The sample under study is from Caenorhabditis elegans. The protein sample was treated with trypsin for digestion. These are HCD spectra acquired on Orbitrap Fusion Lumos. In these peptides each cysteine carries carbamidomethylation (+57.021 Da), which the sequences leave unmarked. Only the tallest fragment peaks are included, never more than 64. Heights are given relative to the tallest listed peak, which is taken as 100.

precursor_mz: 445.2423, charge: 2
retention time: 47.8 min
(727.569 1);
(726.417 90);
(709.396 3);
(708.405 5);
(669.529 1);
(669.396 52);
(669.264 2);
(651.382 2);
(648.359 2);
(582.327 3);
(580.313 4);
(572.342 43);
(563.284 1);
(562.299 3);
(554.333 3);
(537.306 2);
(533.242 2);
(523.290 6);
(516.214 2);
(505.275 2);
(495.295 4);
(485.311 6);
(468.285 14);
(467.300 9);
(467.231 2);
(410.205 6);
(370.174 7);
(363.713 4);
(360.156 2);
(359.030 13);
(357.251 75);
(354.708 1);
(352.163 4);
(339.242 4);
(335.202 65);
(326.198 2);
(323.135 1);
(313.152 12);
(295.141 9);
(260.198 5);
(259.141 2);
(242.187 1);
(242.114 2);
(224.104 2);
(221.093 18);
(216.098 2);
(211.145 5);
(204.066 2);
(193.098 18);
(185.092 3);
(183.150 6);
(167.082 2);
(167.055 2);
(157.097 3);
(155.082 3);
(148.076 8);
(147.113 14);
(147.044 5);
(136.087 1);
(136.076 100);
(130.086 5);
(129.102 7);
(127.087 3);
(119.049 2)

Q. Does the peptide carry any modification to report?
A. No, there is none to report.

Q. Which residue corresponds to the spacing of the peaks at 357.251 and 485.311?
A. For a gap of 128.060, the match is glutamine (Q), with residue mass 128.059.

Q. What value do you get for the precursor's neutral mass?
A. Neutral mass = 2 × (m/z − 1.00728) = 888.470 Da.

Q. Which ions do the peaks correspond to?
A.
| m/z | ion |
|---|---|
| 147.113 | y1 +K |
| 260.198 | y2 +L |
| 357.251 | y3 +P |
| 485.311 | y4 +Q |
| 572.342 | y5 +S |
| 669.396 | y6 +P |
| 335.202 | y6 2+ |
| 726.417 | y7 +G |
| 363.713 | y7 2+ |
| 221.093 | b2 +YG |
| 533.242 | b5 +PSQ |
| 129.102 | y1-H2O |
| 130.086 | y1-NH3 |
| 242.187 | y2-H2O |
| 339.242 | y3-H2O |
| 467.300 | y4-H2O |
| 468.285 | y4-NH3 |
| 554.333 | y5-H2O |
| 651.382 | y6-H2O |
| 326.198 | y6-H2O 2+ |
| 708.405 | y7-H2O |
| 709.396 | y7-NH3 |
| 354.708 | y7-H2O 2+ |
| 516.214 | b5-NH3 |
| 193.098 | a2 |
| 127.087 | internal-GP-CO |
| 155.082 | internal-GP |
| 157.097 | internal-PS-CO |
| 167.082 | internal-PS-H2O |
| 183.150 | internal-PL-CO |
| 185.092 | internal-PS |
| 211.145 | internal-PL |
| 216.098 | internal-SQ |
| 224.104 | internal-GPS-H2O |
| 242.114 | internal-GPS |
| 295.141 | internal-PSQ-H2O |
| 313.152 | internal-PSQ |
| 370.174 | internal-GPSQ |
| 410.205 | internal-PSQP |
| 523.290 | internal-PSQPL |
| 136.076 | immonium Y |

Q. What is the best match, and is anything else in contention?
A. YGPSQPLK (very strong, 99%)

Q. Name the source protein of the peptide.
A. Adenosylhomocysteinase (ahcy-1, P27604), residues 40 to 47.

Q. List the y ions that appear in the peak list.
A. y1, y2, y3, y4, y5, y6 and y7.

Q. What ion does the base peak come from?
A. The annotation at m/z 136.076 is immonium Y, which stands for the immonium ion of tyrosine.

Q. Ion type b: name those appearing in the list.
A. b2 and b5.